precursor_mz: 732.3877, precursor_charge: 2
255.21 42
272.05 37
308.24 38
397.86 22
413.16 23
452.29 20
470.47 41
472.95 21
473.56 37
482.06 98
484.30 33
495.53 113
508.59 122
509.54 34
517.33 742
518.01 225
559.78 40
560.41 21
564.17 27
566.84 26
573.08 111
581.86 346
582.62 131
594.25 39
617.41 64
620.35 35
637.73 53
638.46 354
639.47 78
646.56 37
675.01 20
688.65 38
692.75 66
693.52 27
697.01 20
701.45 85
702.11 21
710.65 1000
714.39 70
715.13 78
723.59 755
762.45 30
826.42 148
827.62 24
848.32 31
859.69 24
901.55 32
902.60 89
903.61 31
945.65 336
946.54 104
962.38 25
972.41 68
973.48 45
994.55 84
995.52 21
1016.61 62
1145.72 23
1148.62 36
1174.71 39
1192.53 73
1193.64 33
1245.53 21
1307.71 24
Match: ATEEAPARPAPTPR
Confidence in the match: 99%
Chemical formula: C62H102N20O21 | Precursor error: +5.5 ppm | Explained intensity: 59% | Cleavages seen: 9 of 13 | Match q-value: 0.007 | From protein: 4-hydroxy-3-methylbut-2-enyl diphosphate reductase (ispH, A0A1F2PHE8) | Protein positions: 670-683 | Species: Acetobacterium wieringae | Precursor neutral mass: 1462.761 Da | Order not fixed by the main ion series: P6-A7, P9-A10, P11-T12, P13-R14
Annotated peaks: {"y2-NH3": 255.21, "y2": 272.05, "y7++": 397.86, "b4-H2O": 413.16, "y4-H2O": 452.29, "y4": 470.47, "y9++": 482.06, "b5-H2O": 484.30, "y10-H2O++": 508.59, "y10++": 517.33, "y11-H2O++": 573.08, "y11++": 581.86, "y6-H2O": 620.35, "y6": 638.46, "y6 iso1": 639.47, "y12++": 646.56, "y13++": 697.01, "parent-H2O++": 723.59, "b8": 826.42, "b8 iso1": 827.62, "y9-NH3": 945.65, "y9-NH3 iso1": 946.54, "b10": 994.55, "b10 iso1": 995.52, "y10-NH3": 1016.61, "y11-NH3": 1145.72, "b12-H2O": 1174.71, "b12": 1192.53, "b12 iso1": 1193.64}

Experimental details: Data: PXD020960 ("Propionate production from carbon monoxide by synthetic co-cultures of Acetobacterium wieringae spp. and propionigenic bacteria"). The study's record names Acetobacterium wieringae and Anaerotignum neopropionicum DSM 3847. Cell pellets lysed in SDS buffer with sonication; 60 µg protein run shortly on SDS-PAGE, lane cut into four slices, reduced, alkylated, in-gel trypsin digested, C18 cleanup; nanoLC C18 reversed phase, LTQ-Orbitrap XL positive mode, data-dependent CID MS/MS, label-free quantitation. Sample conditions: strain: Acetobacterium wieringae strain JM + Anaerotignum neopropionicum DSM 3847; material: cell pellet; treatment: carbon monoxide with 20 mM acetate; medium: basal medium with 1 mM formate, 0.1 g/L yeast extract, 20 mM acetate, CO/N2/CO2 (50:30:20) headspace; time: day 4; extract: SDS lysate, in-gel trypsin digest; fraction: gel slice 1. Digested with trypsin. Spectra were acquired by CID fragmentation. MS2 resolution: low (0.5 m/z tolerance).